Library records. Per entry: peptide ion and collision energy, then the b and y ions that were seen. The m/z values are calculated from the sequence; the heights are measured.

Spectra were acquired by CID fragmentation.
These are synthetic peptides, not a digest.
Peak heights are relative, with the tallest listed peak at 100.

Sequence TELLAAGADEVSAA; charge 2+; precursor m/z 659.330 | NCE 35
790.358/100 (y9)
599.340/95 (b6)
719.321/86 (y8)
528.303/77 (b5)
861.395/77 (y10)
591.262/64 (y6)
727.398/64 (b8)
1070.536/59 (b11)
457.266/55 (b4)
1157.568/27 (b12)
344.182/23 (b3)
842.425/18 (b9)
971.468/18 (b10)
248.124/14 (y3)
476.235/14 (y5)
974.479/14 (y11)
231.098/9 (b2)
347.193/5 (y4)

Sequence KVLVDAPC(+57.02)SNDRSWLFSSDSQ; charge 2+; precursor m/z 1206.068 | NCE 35
1089.518/100 (b19^2)
1856.787/68 (y16)
1785.750/51 (y15)
555.350/31 (b5)
1133.034/28 (b20^2)
944.972/23 (b16^2)
1142.021/22 (y20^2)
1741.869/20 (b15)
1212.564/17 (y10)
1971.814/17 (y17)
626.387/12 (b6)
988.488/11 (b17^2)
1628.785/11 (b14)
1888.937/10 (b16)
670.268/9 (y6)
1528.666/7 (y13)
871.438/6 (b15^2)
1032.004/6 (b18^2)
1084.546/6 (b10)
1327.591/6 (y11)
1442.706/6 (b13)
783.352/5 (y7)
1092.487/5 (y19^2)
1355.674/5 (b12)
1688.697/5 (y14)
440.323/4 (b4)
893.378/4 (y15^2)
969.431/4 (y8)
970.503/4 (b9)
523.199/3 (y5)
883.471/3 (b8)
928.897/3 (y16^2)
1056.463/3 (y9)
1441.634/3 (y12)
723.440/2 (b7)
814.896/2 (b14^2)
1035.945/2 (y18^2)
844.852/1 (y14^2)

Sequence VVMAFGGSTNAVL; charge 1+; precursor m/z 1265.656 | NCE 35
1134.561/100 (b12)
1035.493/62 (b11)
936.479/10 (y10)
865.441/7 (y9)
718.373/6 (y8)
1067.519/6 (y11)
964.456/5 (b10)
662.333/3 (b7)
850.413/3 (b9)
661.352/2 (y7)
749.365/2 (b8)

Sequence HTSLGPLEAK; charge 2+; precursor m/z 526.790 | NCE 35
814.467/100 (y8)
915.515/47 (y9)
835.431/40 (b8)
239.114/34 (b2)
218.150/32 (y2)
496.251/30 (b5)
614.351/20 (y6)
727.435/14 (y7)
906.468/12 (b9)
439.230/7 (b4)
557.329/5 (y5)
706.388/5 (b7)
347.193/4 (y3)
353.698/3 (b7^2)
307.679/2 (y6^2)
326.146/2 (b3)
418.219/2 (b8^2)
297.156/1 (b6^2)
453.738/1 (b9^2)

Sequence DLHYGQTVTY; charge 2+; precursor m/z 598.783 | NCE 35
914.437/100 (b8)
283.129/76 (y2)
508.246/68 (b9^2)
1015.484/36 (b9)
182.081/14 (y1)
714.321/12 (b6)
815.368/10 (b7)
483.245/7 (y4)
457.722/5 (b8^2)
382.197/4 (y3)
366.177/3 (b3)
484.727/3 (y8^2)
831.388/3 (y7)
529.241/2 (b4)
586.262/2 (b5)
968.447/2 (y8)
668.325/1 (y6)

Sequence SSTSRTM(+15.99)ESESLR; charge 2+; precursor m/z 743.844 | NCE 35
591.310/100 (y5)
375.235/92 (y3)
1112.452/77 (b10)
720.352/51 (y6)
896.378/49 (b8)
606.288/44 (y10^2)
1312.568/38 (b12)
700.328/33 (y12^2)
968.435/31 (y8)
519.252/26 (b5)
504.278/21 (y4)
620.300/15 (b6)
492.209/13 (b9^2)
867.388/13 (y7)
1199.484/13 (b11)
656.812/10 (y11^2)
288.203/8 (y2)
767.335/8 (b7)
983.410/5 (b9)
276.119/3 (b3)
600.246/3 (b11^2)

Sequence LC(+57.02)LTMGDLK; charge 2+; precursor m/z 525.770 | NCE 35
777.417/100 (y7)
664.333/40 (y6)
274.122/33 (b2)
469.228/13 (y8^2)
260.197/10 (y2)
387.206/10 (b3)
791.343/10 (b7)
563.286/9 (y5)
432.245/7 (y4)
937.448/7 (y8)
488.254/4 (b4)
619.294/2 (b5)
904.427/2 (b8)
375.224/1 (y3)

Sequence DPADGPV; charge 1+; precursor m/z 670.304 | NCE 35
399.151/100 (b4)
553.225/78 (b6)
458.225/65 (y5)
456.173/47 (b5)
555.277/46 (y6)
284.124/17 (b3)
387.187/16 (y4)
213.087/13 (b2)
272.160/11 (y3)
215.139/5 (y2)

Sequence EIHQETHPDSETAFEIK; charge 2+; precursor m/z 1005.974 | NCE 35
1136.547/100 (y10)
876.379/77 (b15^2)
924.467/49 (y8)
884.910/46 (y15^2)
932.921/38 (b16^2)
875.401/37 (b7)
1374.654/23 (y12)
1273.606/22 (y11)
738.342/20 (b6)
941.453/17 (y16^2)
1087.480/15 (b9)
1503.696/12 (y13)
637.294/11 (b5)
811.858/11 (b14^2)
708.393/10 (y6)
536.308/8 (y4)
702.805/8 (b12^2)
816.381/7 (y14^2)
1622.708/7 (b14)
1751.751/7 (b15)
380.193/6 (b3)
1303.555/6 (b11)
1475.640/6 (b13)
508.251/5 (b4)
607.345/5 (y5)
1039.494/5 (y9)
1631.755/4 (y14)
389.239/3 (y3)
1404.603/3 (b12)
837.435/2 (y7)
972.453/2 (b8)
1174.512/1 (b10)

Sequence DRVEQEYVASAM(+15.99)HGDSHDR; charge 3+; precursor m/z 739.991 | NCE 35
731.312/100 (y13^2)
1022.427/43 (b18^2)
686.285/39 (y6)
514.237/23 (y4)
823.344/20 (y7)
852.868/20 (b15^2)
920.411/18 (b7)
624.796/11 (b11^2)
766.844/11 (b13^2)
795.354/11 (b14^2)
1019.479/11 (b8)
412.176/9 (y7^2)
510.243/9 (b8^2)
545.762/9 (b9^2)
629.264/9 (y5)
698.314/9 (b12^2)
757.348/9 (b6)
964.913/9 (b17^2)
970.380/9 (y8)
1090.516/9 (b9)
460.709/7 (b7^2)
485.693/7 (y8^2)
500.246/7 (b4)
564.728/7 (y10^2)
589.278/7 (b10^2)
628.305/7 (b5)
649.781/7 (y12^2)
1128.449/7 (y10)
1199.486/7 (y11)
1395.621/7 (b12)
272.135/5 (b2)
521.212/5 (y9^2)
600.247/5 (y11^2)
924.384/5 (y16^2)
973.919/5 (y17^2)
1041.417/5 (y9)
1177.548/5 (b10)
1248.585/5 (b11)
427.205/2 (y3)

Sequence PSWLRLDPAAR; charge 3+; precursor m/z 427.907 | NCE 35
592.830/100 (y10^2)
414.246/89 (y4)
549.314/56 (y9^2)
434.737/16 (b7^2)
456.275/16 (y8^2)
185.092/10 (b2)
399.733/5 (y7^2)
159.100/3 (y3^2)
207.627/3 (y4^2)
320.682/3 (b5^2)
371.171/3 (b3)
642.357/2 (y6)
753.441/2 (b6)